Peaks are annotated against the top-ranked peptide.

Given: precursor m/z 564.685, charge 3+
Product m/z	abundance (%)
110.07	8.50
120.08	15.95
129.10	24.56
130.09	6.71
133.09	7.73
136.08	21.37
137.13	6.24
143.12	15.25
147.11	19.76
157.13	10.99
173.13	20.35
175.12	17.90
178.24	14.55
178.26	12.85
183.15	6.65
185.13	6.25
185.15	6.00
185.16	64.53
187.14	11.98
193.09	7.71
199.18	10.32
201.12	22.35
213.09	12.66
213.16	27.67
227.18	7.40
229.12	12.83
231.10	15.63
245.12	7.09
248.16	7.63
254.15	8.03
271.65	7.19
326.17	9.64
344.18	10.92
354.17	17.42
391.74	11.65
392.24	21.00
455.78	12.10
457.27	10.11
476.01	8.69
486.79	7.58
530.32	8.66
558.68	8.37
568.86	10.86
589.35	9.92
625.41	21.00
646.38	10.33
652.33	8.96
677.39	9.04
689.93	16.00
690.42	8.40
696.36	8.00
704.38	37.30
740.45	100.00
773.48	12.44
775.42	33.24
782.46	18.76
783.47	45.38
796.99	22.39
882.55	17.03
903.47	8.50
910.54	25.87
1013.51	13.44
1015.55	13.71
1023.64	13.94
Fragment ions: 147.11 = y_1 +K; 773.48 = y_7; 910.54 = y_8 +H; 455.78 = y_8++; 1023.64 = y_9 +L; 568.86 = y_10++ +L; 625.41 = y_11++ +L; 689.93 = y_12++ +E; 740.45 = y_13++ +T; 796.99 = y_14++ +L; 213.16 = b_2 +VL; 129.10 = y_1-H2O; 130.09 = y_1-NH3; 185.16 = a_2; 558.68 = p-H2O+++; 326.17 = int(LTE-H2O); 344.18 = int(LTE); 457.27 = int(LTEL); 110.07 = imm H
Proposed peptides:
  VLTELLLHNAISLKK | very high
Molecular formula: C78H138N20O21 | Intensity explained: 41% | Observed mass: 1691.033 Da

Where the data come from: Experimental condition: organism: Saccharomyces cerevisiae. Protein digestion was performed with trypsin. MS2 fragmentation method: HCD.